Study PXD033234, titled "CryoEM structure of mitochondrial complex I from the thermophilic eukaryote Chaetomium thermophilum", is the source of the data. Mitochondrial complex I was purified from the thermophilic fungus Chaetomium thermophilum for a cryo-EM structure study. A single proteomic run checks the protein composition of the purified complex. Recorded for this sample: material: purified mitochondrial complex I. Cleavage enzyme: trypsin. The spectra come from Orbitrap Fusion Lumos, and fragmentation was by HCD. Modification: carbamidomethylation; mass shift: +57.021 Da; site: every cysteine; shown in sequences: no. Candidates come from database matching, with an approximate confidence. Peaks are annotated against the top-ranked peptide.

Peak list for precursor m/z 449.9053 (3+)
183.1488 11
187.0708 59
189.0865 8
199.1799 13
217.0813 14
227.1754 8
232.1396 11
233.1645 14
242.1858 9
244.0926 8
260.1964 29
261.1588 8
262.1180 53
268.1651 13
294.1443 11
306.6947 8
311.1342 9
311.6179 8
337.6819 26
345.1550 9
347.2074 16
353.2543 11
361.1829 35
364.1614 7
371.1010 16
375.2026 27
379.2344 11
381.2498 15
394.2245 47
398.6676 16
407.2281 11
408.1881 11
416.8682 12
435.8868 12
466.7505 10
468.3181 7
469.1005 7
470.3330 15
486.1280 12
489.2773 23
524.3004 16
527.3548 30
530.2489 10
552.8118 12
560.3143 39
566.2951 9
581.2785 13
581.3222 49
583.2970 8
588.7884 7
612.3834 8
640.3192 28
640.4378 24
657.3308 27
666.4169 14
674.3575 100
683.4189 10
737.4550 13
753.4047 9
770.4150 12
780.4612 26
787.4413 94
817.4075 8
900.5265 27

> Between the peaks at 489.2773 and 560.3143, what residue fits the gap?
The match is alanine (A): gap 71.0370, residue mass 71.0371.

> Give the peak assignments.
361.1829 is y3 | 489.2773 is y4 | 560.3143 is y5 | 337.6819 is y6(2+) | 787.4413 is y7 | 394.2245 is y7(2+) | 900.5265 is y8 | 524.3004 is y9(2+) | 552.8118 is y10(2+) | 581.3222 is y11(2+) | 187.0708 is b2 | 244.0926 is b3 | 657.3308 is y6-NH3 | 770.4150 is y7-NH3 | 674.3575 is precursor(2+) | 199.1799 is internal LL-CO | 227.1754 is internal LL | 233.1645 is internal FL-CO | 261.1588 is internal FL | 262.1180 is internal GGF | 375.2026 is internal GGFL

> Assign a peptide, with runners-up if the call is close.
  GEGGFLLNAKGER (99%)

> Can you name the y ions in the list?
y3, y4, y5, y6, y7, y8, y9, y10 and y11.